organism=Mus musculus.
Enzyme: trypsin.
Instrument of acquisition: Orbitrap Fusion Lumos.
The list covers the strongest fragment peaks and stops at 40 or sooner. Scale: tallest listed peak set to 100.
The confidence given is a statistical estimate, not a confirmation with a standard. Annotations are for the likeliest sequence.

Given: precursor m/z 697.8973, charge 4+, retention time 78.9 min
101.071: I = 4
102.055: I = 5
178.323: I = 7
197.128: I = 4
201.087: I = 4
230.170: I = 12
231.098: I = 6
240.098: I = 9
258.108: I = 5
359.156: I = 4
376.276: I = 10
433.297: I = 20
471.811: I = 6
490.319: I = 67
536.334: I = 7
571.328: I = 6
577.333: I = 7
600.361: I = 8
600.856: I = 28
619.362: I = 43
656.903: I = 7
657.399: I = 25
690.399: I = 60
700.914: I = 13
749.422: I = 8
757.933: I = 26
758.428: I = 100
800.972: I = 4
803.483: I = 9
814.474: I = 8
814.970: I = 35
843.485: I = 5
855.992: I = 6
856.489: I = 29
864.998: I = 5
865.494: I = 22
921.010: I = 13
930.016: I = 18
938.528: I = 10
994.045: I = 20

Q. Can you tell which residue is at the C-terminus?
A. Lysine (K).

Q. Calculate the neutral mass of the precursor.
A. The calculation (m/z − 1.00728) × 4 returns 2787.560 Da.

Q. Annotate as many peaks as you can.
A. 376.28 [y1+ +K[TMT6plex]], 433.30 [y2+ +G], 490.32 [y3+ +G], 619.36 [y4+ +E], 690.40 [y5+ +A], 803.48 [y6+ +I], 471.81 [b4++], 600.36 [b6++ +QE], 656.90 [b7++ +I], 757.93 [b9++ +SD], 814.47 [b10++ +L], 865.00 [b11++ +T], 749.42 [b9-NH3++], 855.99 [b11-H2O++], 856.49 [b11-NH3++], 921.01 [b12-NH3++], 201.09 [AE internal], 231.10 [TE internal], 240.10 [QE-H2O internal], 258.11 [QE internal], 359.16 [TEQ internal], 101.07 [imm Q], 102.06 [imm E], 230.17 [cleaved tag]

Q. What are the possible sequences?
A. [TMT6plex]-K[TMT6plex]NLQQEISDLTEQIAEGGK[TMT6plex]
Match probability: 99%

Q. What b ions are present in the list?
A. b4, b6, b7, b9, b10 and b11.